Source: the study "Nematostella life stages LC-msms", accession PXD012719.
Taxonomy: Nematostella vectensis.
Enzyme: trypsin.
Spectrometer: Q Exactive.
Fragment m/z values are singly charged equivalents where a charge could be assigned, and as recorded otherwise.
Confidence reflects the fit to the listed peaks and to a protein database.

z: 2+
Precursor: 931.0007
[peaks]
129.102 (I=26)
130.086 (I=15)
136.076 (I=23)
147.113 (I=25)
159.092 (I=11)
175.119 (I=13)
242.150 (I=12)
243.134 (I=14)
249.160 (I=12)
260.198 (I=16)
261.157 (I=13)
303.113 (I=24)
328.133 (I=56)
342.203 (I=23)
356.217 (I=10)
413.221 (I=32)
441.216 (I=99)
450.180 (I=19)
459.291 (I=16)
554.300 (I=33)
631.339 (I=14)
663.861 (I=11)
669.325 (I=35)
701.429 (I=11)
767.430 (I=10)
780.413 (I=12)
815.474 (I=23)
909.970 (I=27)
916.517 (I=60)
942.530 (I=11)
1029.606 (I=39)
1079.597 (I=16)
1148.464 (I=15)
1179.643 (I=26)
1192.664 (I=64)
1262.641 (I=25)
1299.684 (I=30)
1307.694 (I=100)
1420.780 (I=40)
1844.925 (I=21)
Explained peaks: y1 = 147.113; y2 = 260.198; y4 = 459.291; y6 = 701.429; y7 = 815.474; y8 = 916.517; y9 = 1029.606; y10 = 1192.664; y11 = 1307.694; y12 = 1420.780; y13(2+) = 767.430; b3 = 328.133; b4 = 441.216; b5 = 554.300; b6 = 669.325; y1-18 = 129.102; y1-17 = 130.086; a4 = 413.221; internal QL = 242.150; internal LLD = 342.203; imm. Y = 136.076
ID: C(pyrocam)LALLDYLTNNKAQLK
Estimated probability: 70%